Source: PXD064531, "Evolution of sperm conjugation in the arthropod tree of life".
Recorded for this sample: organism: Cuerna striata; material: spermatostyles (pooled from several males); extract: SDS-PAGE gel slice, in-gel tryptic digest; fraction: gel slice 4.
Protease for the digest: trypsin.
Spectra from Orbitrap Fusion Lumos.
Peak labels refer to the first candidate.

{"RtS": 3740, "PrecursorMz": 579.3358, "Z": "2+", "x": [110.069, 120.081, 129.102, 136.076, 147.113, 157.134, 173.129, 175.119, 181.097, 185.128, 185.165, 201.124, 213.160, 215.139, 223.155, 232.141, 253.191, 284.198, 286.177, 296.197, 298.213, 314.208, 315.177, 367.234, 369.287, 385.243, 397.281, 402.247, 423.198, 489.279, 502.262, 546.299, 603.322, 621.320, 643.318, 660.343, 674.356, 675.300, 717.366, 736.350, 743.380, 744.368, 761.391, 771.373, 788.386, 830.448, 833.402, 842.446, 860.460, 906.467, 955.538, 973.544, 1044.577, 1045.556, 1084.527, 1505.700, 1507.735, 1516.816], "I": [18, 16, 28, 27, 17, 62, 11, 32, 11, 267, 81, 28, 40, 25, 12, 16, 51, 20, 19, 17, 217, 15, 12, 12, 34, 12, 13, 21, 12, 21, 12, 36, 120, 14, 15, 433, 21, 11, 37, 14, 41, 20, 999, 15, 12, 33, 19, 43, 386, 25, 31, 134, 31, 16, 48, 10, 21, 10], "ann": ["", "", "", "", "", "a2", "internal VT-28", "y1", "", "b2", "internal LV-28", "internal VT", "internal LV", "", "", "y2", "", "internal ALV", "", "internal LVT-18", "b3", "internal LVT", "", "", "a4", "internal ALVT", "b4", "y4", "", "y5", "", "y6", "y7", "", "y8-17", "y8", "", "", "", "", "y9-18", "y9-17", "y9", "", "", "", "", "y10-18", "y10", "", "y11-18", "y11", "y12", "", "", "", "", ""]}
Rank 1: LALVTGGGSGIGR
Estimated confidence: very strong
Competing matches: -
Mods: none; Chemical formula: C49H88N16O16; Theoretical neutral mass: 1156.6564 Da; Explained intensity: 85%; Cleavages seen: 11 of 12; From protein: (3R)-3-hydroxyacyl-CoA dehydrogenase (g.15040, A0A1B6GC77); Measured neutral mass: 1156.657 Da; Order not fixed by the main ion series: G10-I11